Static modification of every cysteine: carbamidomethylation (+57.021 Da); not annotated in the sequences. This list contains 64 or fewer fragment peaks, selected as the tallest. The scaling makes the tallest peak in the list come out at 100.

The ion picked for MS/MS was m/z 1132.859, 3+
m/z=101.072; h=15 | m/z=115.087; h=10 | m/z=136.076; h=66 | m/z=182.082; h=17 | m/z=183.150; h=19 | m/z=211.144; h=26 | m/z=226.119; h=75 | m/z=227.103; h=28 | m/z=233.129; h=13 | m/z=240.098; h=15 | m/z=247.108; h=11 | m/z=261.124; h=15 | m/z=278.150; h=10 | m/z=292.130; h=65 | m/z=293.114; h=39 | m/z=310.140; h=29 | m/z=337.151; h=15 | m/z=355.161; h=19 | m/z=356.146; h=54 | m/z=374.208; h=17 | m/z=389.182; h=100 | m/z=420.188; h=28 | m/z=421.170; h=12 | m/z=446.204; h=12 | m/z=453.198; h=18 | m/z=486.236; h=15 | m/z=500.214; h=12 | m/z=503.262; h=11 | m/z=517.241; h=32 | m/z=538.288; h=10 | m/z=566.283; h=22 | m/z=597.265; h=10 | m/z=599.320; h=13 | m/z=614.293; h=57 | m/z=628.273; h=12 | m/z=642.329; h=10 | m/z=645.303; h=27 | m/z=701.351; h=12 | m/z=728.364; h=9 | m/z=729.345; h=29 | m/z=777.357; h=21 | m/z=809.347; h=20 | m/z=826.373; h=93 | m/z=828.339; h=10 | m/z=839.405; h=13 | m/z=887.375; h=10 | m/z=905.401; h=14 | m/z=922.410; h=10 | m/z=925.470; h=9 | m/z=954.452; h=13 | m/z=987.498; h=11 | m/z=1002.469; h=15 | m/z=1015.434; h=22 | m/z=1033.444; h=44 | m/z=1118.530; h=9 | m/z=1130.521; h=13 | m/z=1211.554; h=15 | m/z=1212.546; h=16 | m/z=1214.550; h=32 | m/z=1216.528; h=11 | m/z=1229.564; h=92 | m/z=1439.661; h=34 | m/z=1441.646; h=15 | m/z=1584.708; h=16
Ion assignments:
immonium Q: 101.072
immonium Y: 136.076
y1: 182.082
y2-H2O: 292.130
y2-NH3: 293.114
y2: 310.140
internal PEQ[Deamidated]: 356.146
internal PLY: 374.208
internal PYQ: 389.182
y3-H2O: 420.188
y3-NH3: 421.170
internal GPYQ: 446.204
internal PEQ[Deamidated]P: 453.198
internal PYQP: 486.236
internal QPYQ: 517.241
internal PEQ[Deamidated]PL: 566.283
internal PLYPQ: 599.320
internal PQPYQ: 614.293
internal PQYQQ: 645.303
internal PEQ[Deamidated]PLY: 729.345
internal PYQPQY: 777.357
y6-NH3: 809.347
y6: 826.373
b8-H2O: 887.375
b9-H2O: 1015.434
b9: 1033.444
b11-H2O: 1211.554
b11-NH3: 1212.546
y9: 1214.550
b11: 1229.564
y11: 1439.661
b14: 1584.708
Sequence: FGYGYGPYQPVPEQ[Deamidated]PLYPQPYQPQYQQY
Certainty: 0.85
Modifications: deamidation on Q14 | Calculated mass: 3395.5451 Da | Share of listed intensity explained: 69% | Bonds covered: 8 of 27 | Protein match: Statherin (STATH, P02808) | Location: 33-60 | Organism: Homo sapiens | Residues the ladder does not order: F1-Q9, P10-V11, P12-Q14, P15-Y17, P18-Q19, P20-Q22, P23-Q26

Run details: The material is from Homo sapiens. Conditions of this sample: material: stimulated saliva; extract: LysC and trypsin digest; method: nano-LC C18 reversed phase, Q Exactive HF, top12 DDA HCD. MS/MS fragmentation: HCD.